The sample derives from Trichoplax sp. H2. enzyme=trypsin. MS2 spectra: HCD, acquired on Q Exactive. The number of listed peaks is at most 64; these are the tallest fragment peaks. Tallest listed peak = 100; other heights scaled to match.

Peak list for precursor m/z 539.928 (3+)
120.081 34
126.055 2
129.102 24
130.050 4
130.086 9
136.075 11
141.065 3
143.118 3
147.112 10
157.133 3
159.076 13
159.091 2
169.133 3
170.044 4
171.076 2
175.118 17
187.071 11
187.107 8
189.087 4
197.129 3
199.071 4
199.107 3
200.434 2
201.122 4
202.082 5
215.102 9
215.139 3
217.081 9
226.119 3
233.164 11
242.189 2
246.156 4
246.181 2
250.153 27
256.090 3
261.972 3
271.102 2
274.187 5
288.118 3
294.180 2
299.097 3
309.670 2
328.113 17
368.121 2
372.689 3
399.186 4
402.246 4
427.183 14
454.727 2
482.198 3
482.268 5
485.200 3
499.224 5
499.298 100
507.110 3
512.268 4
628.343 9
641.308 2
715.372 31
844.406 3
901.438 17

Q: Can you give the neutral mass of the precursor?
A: Mass (neutral) 1616.762 Da, computed as (m/z − 1.00728) × 3.

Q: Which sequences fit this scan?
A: VDNSSLTGESEPQVR
Posterior probability: 99%

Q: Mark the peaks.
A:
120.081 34 ?
126.055 2 ?
129.102 24 ?
130.050 4 ?
130.086 9 ?
136.075 11 ?
141.065 3 internal TG-H2O
143.118 3 ?
147.112 10 ?
157.133 3 ?
159.076 13 internal TG
159.091 2 ?
169.133 3 ?
170.044 4 ?
171.076 2 ?
175.118 17 y1
187.071 11 internal GE
187.107 8 a2
189.087 4 internal ES-CO
197.129 3 internal LT-H2O
199.071 4 internal ES-H2O
199.107 3 ?
200.434 2 ?
201.122 4 internal SL
202.082 5 internal NS
215.102 9 b2
215.139 3 internal LT
217.081 9 internal ES
226.119 3 internal PQ
233.164 11 ?
242.189 2 ?
246.156 4 ?
246.181 2 ?
250.153 27 y4(2+)
256.090 3 ?
261.972 3 ?
271.102 2 ?
274.187 5 y2
288.118 3 internal TGE
294.180 2 ?
299.097 3 ?
309.670 2 ?
328.113 17 ?
368.121 2 ?
372.689 3 ?
399.186 4 ?
402.246 4 y3
427.183 14 ?
454.727 2 ?
482.198 3 ?
482.268 5 y4-NH3
485.200 3 b5-H2O
499.224 5 ?
499.298 100 y4
507.110 3 ?
512.268 4 ?
628.343 9 y5
641.308 2 ?
715.372 31 y6
844.406 3 ?
901.438 17 y8

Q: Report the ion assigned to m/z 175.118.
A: The signal at m/z 175.118 corresponds to y1, namely the last residue (R), charge 1+.